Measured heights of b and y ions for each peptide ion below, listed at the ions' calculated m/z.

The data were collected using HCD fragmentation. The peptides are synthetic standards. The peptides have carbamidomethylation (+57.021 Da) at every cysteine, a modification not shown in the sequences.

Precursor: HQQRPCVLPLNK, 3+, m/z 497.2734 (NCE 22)
147.1128 29 y1
261.1557 24 y2
266.1248 22 b2
275.6459 5 b4++
453.7218 11 b7++
471.2926 9 y4
510.2638 47 b8++
548.8184 4 y9++
550.2845 5 b4
558.7902 24 b9++
612.8477 55 y10++
615.3322 90 b10++
672.3537 66 b11++
676.8770 100 y11++
1019.5203 13 b8

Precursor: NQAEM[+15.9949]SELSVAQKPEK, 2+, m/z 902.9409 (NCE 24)
243.1088 65 b2
314.1459 26 b3
373.2082 100 y3
443.1885 31 b4
501.3031 35 y4
629.3617 27 y5
677.2559 15 b6
700.3988 56 y6
781.8901 62 y14++
799.4672 20 y7
886.4993 42 y8
999.5833 35 y9
1176.5201 17 b11
1215.6580 36 y11
1362.6934 32 y12
1432.6737 24 b13
1491.7360 20 y13
1562.7731 20 y14

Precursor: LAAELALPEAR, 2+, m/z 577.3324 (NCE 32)
175.1190 20 y1
185.1284 58 b2
246.1561 18 y2
256.1656 27 b3
385.2082 43 b4
472.2514 89 y4
498.2922 13 b5
569.3293 14 b6
585.3355 49 y5
656.3726 100 y6
769.4567 60 y7
898.4993 28 y8
969.5364 37 y9
1040.5735 10 y10

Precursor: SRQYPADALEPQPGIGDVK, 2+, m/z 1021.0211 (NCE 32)
147.1128 16 y1
244.1404 7 b2
246.1812 45 y2
361.2082 6 y3
372.1990 5 b3
418.2296 24 y4
531.3137 8 y5
535.2623 13 b4
685.3879 100 y7
818.3792 76 b7
889.4163 14 b8
910.4993 33 y9
1002.5003 12 b9
1131.5430 92 b10
1223.6631 14 y12
1356.6543 68 b12
1510.7285 8 b14
1623.8125 5 b15
1795.8610 17 b17

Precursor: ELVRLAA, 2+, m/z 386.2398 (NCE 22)
161.0921 24 y2
243.1339 12 b2
249.6554 1 b4++
265.1765 4 y5++
274.1761 4 y3
306.1974 2 b5++
321.7185 3 y6++
341.7159 1 b6++
342.2024 1 b3
430.2773 63 y4
498.3035 3 b4
529.3456 100 y5
611.3875 6 b5
642.4297 7 y6
682.4246 7 b6

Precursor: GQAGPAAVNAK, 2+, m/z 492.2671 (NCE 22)
147.1128 5 y1
186.0873 79 b2
257.1244 36 b3
314.1459 27 b4
332.1928 7 y3
335.6978 8 y7++
399.7271 14 y9++
431.2613 9 y4
482.2358 6 b6
502.2984 5 y5
553.2729 5 b7
670.3882 52 y7
727.4097 60 y8
798.4468 100 y9

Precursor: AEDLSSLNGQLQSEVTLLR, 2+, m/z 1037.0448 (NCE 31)
175.1190 31 y1
201.0870 23 b2
288.2030 25 y2
316.1139 100 b3
401.2871 19 y3
429.1980 18 b4
502.3347 44 y4
516.2300 12 b5
601.4032 26 y5
603.2620 9 b6
679.3754 1 y12++
716.3461 6 b7
730.4457 15 y6
735.9174 1 y13++
817.4778 53 y7
830.3890 3 b8
887.4105 4 b9
945.5364 50 y8
1015.4691 3 b10
1058.6205 57 y9
1128.5531 2 b11
1186.6790 17 y10
1243.7004 68 y11
1256.6117 1 b12
1357.7434 77 y12
1470.8275 21 y13
1557.8595 25 y14
1644.8915 20 y15
1757.9756 1 y16